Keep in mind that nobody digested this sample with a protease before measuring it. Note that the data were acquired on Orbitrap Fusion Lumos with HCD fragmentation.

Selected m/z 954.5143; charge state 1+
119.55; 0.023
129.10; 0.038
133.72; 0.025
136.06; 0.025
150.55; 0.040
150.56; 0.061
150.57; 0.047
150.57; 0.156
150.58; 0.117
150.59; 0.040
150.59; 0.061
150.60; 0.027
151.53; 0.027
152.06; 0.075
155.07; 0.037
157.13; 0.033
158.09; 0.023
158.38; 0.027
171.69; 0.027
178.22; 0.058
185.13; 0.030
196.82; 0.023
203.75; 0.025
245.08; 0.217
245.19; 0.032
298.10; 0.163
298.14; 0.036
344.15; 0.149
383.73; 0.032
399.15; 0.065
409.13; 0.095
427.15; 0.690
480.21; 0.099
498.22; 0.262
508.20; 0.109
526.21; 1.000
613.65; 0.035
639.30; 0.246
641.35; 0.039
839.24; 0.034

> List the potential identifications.
  [Gln->pyro-Glu]-QADEVIAIL: 99%

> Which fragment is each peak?
ion	m/z
y2	245.19
b3	298.10
b4	427.15
b5	526.21
b6	639.30
b4-H2O	409.13
b5-H2O	508.20
a4	399.15
a5	498.22
int IA-CO	157.13
int IA	185.13
int DE	245.08
int DEV	344.15

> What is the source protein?
Prolyl 3-hydroxylase 2 (P3H2, Q8IVL5), residues 682 to 690.

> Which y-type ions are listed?
y2.